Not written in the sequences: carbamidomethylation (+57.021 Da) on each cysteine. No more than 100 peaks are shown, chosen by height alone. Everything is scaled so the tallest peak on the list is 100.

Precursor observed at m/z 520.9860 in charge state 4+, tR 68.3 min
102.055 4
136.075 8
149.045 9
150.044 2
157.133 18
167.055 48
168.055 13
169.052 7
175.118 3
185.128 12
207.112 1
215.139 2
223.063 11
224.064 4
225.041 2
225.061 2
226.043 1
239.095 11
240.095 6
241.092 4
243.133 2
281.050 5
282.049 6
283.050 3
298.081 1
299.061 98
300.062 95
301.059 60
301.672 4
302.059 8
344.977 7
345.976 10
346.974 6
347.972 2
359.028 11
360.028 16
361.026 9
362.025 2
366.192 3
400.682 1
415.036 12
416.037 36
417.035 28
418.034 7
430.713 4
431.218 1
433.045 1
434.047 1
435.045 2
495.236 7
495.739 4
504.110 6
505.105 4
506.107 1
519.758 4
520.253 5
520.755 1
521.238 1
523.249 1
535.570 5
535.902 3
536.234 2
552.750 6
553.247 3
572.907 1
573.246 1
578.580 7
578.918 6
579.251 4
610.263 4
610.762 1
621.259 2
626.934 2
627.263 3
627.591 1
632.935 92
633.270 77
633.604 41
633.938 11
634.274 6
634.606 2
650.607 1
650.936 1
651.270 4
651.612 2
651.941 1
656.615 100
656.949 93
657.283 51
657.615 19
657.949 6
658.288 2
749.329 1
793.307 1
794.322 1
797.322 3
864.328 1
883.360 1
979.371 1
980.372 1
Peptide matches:
1. IAYQRN(deam)DDDEEEAARER	about even
2. IAYQ(deam)RNDDDEEEAARER	less likely
3. IAYQRNDDDEEEAARER at M+1	less likely
Species: Homo sapiens | Observed mass: 2079.915 Da
Fragment matches (first sequence): 102.06 = immonium E, 136.08 = immonium Y, 157.13 = a2, 175.12 = y1, 185.13 = b2, 301.67 = y5^2+, 366.19 = y6^2+, 430.71 = y7^2+, 431.22 = y7^2+ isotope, 495.24 = y8^2+, 495.74 = y8^2+ isotope, 552.75 = y9^2+, 553.25 = y9^2+ isotope, 578.58 = y14^3+, 578.92 = y14^3+ isotope, 579.25 = y14^3+ 2nd isotope, 610.26 = y10^2+, 610.76 = y10^2+ isotope, 632.94 = y15^3+, 633.27 = y15^3+ isotope, 633.60 = y15^3+ 2nd isotope, 633.94 = y15^3+ 3rd isotope, 656.62 = y16^3+, 656.95 = y16^3+ isotope, 657.28 = y16^3+ 2nd isotope, 657.62 = y16^3+ 3rd isotope

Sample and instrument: Organism of origin: Homo sapiens. Enzymatic digestion was performed using trypsin. Fragment ions were generated by HCD.